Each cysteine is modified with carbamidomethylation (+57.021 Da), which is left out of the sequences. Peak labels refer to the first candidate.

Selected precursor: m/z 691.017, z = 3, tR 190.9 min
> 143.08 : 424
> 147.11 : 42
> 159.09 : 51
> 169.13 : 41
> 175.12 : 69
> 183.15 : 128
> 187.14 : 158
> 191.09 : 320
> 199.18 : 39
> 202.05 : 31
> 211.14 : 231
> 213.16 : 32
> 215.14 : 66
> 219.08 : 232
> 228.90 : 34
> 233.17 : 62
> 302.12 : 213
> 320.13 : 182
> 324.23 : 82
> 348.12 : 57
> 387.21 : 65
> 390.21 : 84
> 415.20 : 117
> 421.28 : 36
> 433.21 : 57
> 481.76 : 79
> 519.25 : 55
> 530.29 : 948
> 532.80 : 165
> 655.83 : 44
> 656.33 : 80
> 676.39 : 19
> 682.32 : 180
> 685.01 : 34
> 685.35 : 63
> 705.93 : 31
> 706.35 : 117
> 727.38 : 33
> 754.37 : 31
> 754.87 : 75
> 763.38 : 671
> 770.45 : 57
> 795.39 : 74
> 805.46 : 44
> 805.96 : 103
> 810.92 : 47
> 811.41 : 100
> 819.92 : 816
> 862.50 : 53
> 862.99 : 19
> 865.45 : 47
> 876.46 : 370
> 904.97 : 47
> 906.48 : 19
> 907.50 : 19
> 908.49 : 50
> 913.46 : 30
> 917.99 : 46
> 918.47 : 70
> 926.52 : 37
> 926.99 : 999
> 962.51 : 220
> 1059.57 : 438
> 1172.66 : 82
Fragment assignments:
175.12,y1
390.21,y3
519.25,y4
682.32,y5
795.39,y6
908.49,y7
532.80,y8 2+
655.83,y10 2+
763.38,y12 2+
819.92,y13 2+
876.46,y14 2+
926.99,y15 2+
219.08,b2
320.13,b3
433.21,b4
754.37,y12-H2O 2+
754.87,y12-NH3 2+
810.92,y13-H2O 2+
811.41,y13-NH3 2+
917.99,y15-H2O 2+
918.47,y15-NH3 2+
302.12,b3-H2O
415.20,b4-H2O
191.09,a2
685.01,precursor-H2O 3+
187.14,internal-TL-CO
215.14,internal-TL
348.12,internal-TMD
685.35,precursor-H2O 3+ isotope
Best candidate: SMTLLNTMDRILYESQR
Confidence in the match: 0.99
Next best: -
Modified residues: none; Backbone bonds with an ion: 12 of 16; Organism: Mus musculus; Neutral mass: 2070.029 Da; Order not fixed by the main ion series: S1-M2, N6-T7, M8-D9, S15-Q16
Apparently also in the isolation window: LPLPPGAFSGLWK/2 at m/z 691.90, with y1 147.11, b2 211.14, b3 324.23, b4 421.28, y8 865.45, y9 962.51, y10 1059.57

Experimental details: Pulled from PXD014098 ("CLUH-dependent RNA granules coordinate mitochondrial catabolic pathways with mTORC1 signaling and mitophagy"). The sample material stems from Mus musculus. Sample details: material: primary hepatocytes; genotype: liver-specific Cluh knockout. The protease used was trypsin. Run on Q Exactive, fragmented with HCD.